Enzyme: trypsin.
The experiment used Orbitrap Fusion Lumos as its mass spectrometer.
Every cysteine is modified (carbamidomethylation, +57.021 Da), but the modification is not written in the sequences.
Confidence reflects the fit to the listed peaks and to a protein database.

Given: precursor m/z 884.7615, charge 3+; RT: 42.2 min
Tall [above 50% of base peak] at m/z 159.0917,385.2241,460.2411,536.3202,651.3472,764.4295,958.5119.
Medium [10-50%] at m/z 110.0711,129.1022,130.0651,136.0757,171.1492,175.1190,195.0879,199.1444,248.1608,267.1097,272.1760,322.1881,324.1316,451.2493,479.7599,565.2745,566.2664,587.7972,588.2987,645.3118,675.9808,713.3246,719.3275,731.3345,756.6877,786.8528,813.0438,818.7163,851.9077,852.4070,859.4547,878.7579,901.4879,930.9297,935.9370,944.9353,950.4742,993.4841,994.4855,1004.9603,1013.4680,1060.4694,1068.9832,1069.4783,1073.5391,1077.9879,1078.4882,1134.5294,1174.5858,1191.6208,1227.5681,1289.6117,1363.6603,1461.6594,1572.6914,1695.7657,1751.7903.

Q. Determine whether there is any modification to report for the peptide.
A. No, none to report.

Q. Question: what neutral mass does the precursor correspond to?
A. 2651.263 Da, the result of (m/z minus 1.00728) times 3.

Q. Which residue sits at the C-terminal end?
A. Arginine, R.

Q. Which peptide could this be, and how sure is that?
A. VVWIEHGELQGDDTDGHIDTIFR (prob. 99%)

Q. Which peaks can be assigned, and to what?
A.
ion	m/z
y1	175.1190
y2	322.1881
y4	536.3202
y5	651.3472
y6	764.4295
y7	901.4879
y7++	451.2493
y8	958.5119
y8++	479.7599
y9	1073.5391
y10	1174.5858
y10++	587.7972
y11	1289.6117
y11++	645.3118
y13	1461.6594
y13++	731.3345
y15++	851.9077
y18++	1013.4680
y19++	1077.9879
y20++	1134.5294
y20+++	756.6877
y21++	1227.5681
y21+++	818.7163
b2	199.1444
b3	385.2241
b8	950.4742
b10	1191.6208
b12	1363.6603
b16	1751.7903
b17++	944.9353
y14-NH3	1572.6914
y14-NH3++	786.8528
y18-NH3++	1004.9603
y19-H2O++	1068.9832
y19-NH3++	1069.4783
a2	171.1492
precursor-H2O+++	878.7579
HG internal	195.0879
EH internal	267.1097
EHG internal	324.1316
imm. H	110.0711
imm. W	159.0917
y10++ iso1	588.2987
y15++ iso1	852.4070
y19++ iso1	1078.4882